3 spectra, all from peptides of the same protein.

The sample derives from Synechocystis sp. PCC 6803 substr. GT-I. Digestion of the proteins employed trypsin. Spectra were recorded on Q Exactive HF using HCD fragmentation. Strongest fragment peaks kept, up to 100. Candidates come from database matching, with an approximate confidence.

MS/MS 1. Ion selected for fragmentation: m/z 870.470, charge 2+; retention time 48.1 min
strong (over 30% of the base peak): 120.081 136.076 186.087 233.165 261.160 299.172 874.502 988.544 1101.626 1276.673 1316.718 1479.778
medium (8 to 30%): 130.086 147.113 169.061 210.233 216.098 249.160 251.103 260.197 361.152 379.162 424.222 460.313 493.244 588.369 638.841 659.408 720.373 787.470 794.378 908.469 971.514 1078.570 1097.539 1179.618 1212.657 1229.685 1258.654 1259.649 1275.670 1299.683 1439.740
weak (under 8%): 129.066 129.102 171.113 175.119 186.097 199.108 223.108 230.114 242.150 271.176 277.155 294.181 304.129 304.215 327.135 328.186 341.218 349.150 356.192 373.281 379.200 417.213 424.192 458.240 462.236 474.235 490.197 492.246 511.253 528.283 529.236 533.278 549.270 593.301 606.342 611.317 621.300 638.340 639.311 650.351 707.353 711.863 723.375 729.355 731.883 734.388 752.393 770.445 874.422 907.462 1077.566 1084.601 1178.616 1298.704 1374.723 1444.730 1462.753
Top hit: FIYSQLNSQAQSLIK (99%)
Peak identities: 147.113 (y1) | 260.197 (y2) | 373.281 (y3) | 460.313 (y4) | 588.369 (y5) | 659.408 (y6) | 787.470 (y7) | 874.502 (y8) | 988.544 (y9) | 1101.626 (y10) | 1229.685 (y11) | 1316.718 (y12) | 1479.778 (y13) | 261.160 (b2) | 424.222 (b3) | 511.253 (b4) | 639.311 (b5) | 752.393 (b6) | 129.102 (y1-H2O) | 130.086 (y1-NH3) | 770.445 (y7-NH3) | 971.514 (y9-NH3) | 1084.601 (y10-NH3) | 1212.657 (y11-NH3) | 606.342 (y11-H2O²⁺) | 1298.704 (y12-H2O) | 1299.683 (y12-NH3) | 650.351 (y12-NH3²⁺) | 731.883 (y13-NH3²⁺) | 493.244 (b4-H2O) | 621.300 (b5-H2O) | 734.388 (b6-H2O) | 233.165 (a2) | 611.317 (a5) | 216.098 (int(SQ)) | 223.108 (int(YS-CO)) | 242.150 (int(QL)) | 249.160 (int(IY-CO)) | 251.103 (int(YS)) | 277.155 (int(IY)) | 356.192 (int(QLN)) | 361.152 (int(YSQ-H2O)) | 379.162 (int(YSQ)) | 492.246 (int(IYSQ)) | 120.081 (imm. F) | 136.076 (imm. Y)

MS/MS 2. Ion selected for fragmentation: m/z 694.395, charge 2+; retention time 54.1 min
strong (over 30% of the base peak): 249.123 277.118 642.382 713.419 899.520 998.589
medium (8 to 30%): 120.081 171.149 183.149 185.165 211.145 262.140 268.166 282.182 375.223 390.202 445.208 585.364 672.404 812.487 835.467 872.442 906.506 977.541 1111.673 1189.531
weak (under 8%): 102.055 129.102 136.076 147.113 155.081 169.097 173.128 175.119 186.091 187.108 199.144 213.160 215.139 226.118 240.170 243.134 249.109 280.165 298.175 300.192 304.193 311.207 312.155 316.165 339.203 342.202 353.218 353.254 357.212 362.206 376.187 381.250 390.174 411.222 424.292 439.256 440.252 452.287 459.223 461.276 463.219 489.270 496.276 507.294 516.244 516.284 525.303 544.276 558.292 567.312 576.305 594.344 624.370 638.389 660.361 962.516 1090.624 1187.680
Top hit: FEIVSVAGPIIDK (99%)
Peak identities: 147.113 (y1) | 262.140 (y2) | 375.223 (y3) | 585.364 (y5) | 642.382 (y6) | 713.419 (y7) | 357.212 (y7²⁺) | 812.487 (y8) | 899.520 (y9) | 998.589 (y10) | 1111.673 (y11) | 277.118 (b2) | 390.202 (b3) | 489.270 (b4) | 576.305 (b5) | 129.102 (y1-H2O) | 624.370 (y6-H2O) | 558.292 (b5-H2O) | 249.123 (a2) | 362.206 (a3) | 461.276 (a4) | 155.081 (int(GP)) | 169.097 (int(VS-H2O)) | 183.149 (int(PI-CO)) | 185.165 (int(IV-CO)) | 187.108 (int(VS)) | 211.145 (int(PI)) | 213.160 (int(IV)) | 215.139 (int(EI-CO)) | 226.118 (int(AGP)) | 243.134 (int(EI)) | 268.166 (int(GPI)) | 282.182 (int(IVS-H2O)) | 300.192 (int(IVS)) | 339.203 (int(AGPI)) | 342.202 (int(EIV)) | 381.250 (int(GPII)) | 439.256 (int(PIID)) | 102.055 (imm. E) | 120.081 (imm. F)

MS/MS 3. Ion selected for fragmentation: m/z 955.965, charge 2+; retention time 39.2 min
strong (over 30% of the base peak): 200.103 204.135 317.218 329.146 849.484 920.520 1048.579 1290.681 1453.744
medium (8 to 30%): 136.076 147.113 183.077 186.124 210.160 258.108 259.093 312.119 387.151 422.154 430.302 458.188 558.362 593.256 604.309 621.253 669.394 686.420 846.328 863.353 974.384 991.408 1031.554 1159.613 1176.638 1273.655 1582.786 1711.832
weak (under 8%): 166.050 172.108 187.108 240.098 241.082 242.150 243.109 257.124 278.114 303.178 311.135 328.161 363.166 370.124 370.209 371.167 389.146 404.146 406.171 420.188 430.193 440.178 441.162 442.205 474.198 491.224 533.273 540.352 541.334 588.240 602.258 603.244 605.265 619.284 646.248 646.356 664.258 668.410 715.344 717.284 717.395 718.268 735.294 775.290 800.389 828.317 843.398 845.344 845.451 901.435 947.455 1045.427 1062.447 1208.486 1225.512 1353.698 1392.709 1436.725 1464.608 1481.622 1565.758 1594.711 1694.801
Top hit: AQEEYNQQAYQQLIGK (99%)
Peak identities: 147.113 (y1) | 204.135 (y2) | 317.218 (y3) | 430.302 (y4) | 558.362 (y5) | 686.420 (y6) | 849.484 (y7) | 920.520 (y8) | 1048.579 (y9) | 1176.638 (y10) | 1290.681 (y11) | 1453.744 (y12) | 1582.786 (y13) | 1711.832 (y14) | 200.103 (b2) | 329.146 (b3) | 458.188 (b4) | 621.253 (b5) | 735.294 (b6) | 863.353 (b7) | 991.408 (b8) | 1062.447 (b9) | 1225.512 (b10) | 1481.622 (b12) | 1594.711 (b13) | 186.124 (y2-H2O) | 187.108 (y2-NH3) | 541.334 (y5-NH3) | 669.394 (y6-NH3) | 1031.554 (y9-NH3) | 1159.613 (y10-NH3) | 1273.655 (y11-NH3) | 1436.725 (y12-NH3) | 1565.758 (y13-NH3) | 1694.801 (y14-NH3) | 183.077 (b2-NH3) | 311.135 (b3-H2O) | 312.119 (b3-NH3) | 440.178 (b4-H2O) | 441.162 (b4-NH3) | 603.244 (b5-H2O) | 717.284 (b6-H2O) | 718.268 (b6-NH3) | 845.344 (b7-H2O) | 846.328 (b7-NH3) | 974.384 (b8-NH3) | 1045.427 (b9-NH3) | 1208.486 (b10-NH3) | 1464.608 (b12-NH3) | 172.108 (a2) | 430.193 (a4) | 593.256 (a5) | 947.455 (p-NH3²⁺) | 240.098 (int(QE-H2O)) | 241.082 (int(EE-H2O)) | 242.150 (int(QL)) | 243.109 (int(NQ)) | 257.124 (int(QQ)) | 258.108 (int(QE)) | 259.093 (int(EE)) | 278.114 (int(YN)) | 328.161 (int(QQA)) | 363.166 (int(QAY)) | 370.209 (int(QQL)) | 371.167 (int(NQQ)) | 387.151 (int(QEE)) | 404.146 (int(EEY-H2O)) | 406.171 (int(YNQ)) | 420.188 (int(YQQ)) | 422.154 (int(EEY)) | 442.205 (int(NQQA)) | 491.224 (int(QQAY)) | 533.273 (int(YQQL)) | 136.076 (imm. Y)

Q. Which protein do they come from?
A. C4-dicarboxylase binding protein (dctP, P73589).

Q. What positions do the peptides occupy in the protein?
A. FEIVSVAGPIIDK (114-126), AQEEYNQQAYQQLIGK (305-320), FIYSQLNSQAQSLIK (343-357).

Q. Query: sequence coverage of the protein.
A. 44 of 369 residues; coverage 12%.